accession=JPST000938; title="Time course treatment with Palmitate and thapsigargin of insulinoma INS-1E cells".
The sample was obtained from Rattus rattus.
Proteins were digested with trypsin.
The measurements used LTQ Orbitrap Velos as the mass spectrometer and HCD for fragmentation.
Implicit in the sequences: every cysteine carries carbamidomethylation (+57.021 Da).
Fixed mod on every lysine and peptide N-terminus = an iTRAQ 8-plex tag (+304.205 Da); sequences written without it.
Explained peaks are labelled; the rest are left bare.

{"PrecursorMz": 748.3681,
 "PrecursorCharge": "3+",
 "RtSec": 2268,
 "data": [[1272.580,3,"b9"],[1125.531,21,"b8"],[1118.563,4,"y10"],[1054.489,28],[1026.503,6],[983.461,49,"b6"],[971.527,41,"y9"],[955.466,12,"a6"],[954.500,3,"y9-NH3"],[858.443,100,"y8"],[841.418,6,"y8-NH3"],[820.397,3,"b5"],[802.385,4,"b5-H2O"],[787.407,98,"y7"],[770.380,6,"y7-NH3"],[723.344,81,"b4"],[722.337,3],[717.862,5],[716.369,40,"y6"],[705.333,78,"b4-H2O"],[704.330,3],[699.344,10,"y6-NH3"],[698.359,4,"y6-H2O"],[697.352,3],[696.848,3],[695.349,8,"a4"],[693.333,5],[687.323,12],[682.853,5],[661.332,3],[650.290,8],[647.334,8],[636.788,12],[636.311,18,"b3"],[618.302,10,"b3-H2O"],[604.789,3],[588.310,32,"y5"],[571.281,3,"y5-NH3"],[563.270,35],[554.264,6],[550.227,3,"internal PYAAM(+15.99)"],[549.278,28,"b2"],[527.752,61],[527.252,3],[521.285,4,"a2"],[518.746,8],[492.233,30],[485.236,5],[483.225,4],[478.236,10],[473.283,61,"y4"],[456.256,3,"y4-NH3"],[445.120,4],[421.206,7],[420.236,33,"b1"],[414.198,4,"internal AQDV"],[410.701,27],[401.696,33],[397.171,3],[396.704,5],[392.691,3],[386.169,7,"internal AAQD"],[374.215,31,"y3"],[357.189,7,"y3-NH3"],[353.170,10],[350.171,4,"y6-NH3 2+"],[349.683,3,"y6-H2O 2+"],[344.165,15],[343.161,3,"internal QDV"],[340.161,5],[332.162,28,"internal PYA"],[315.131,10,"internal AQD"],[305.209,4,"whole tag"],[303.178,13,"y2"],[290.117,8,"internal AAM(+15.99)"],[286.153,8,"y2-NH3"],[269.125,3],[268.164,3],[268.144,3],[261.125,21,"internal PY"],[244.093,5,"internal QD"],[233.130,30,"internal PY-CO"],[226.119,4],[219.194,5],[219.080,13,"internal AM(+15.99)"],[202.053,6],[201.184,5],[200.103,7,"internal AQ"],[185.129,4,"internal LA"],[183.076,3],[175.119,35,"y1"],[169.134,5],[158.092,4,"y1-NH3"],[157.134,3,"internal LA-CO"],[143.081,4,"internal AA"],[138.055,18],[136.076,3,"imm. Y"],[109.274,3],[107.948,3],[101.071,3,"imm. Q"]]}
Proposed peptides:
- DESSPYAAM(+15.99)LAAQDVAQR (99%)
PTMs: oxidation on M9 | Elemental formula: C87[13C]7H151N26[15N]O34S | Share of listed intensity explained: 70% | Backbone bonds with an ion: 16 of 17 | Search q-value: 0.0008 | Neutral mass: 2242.082 Da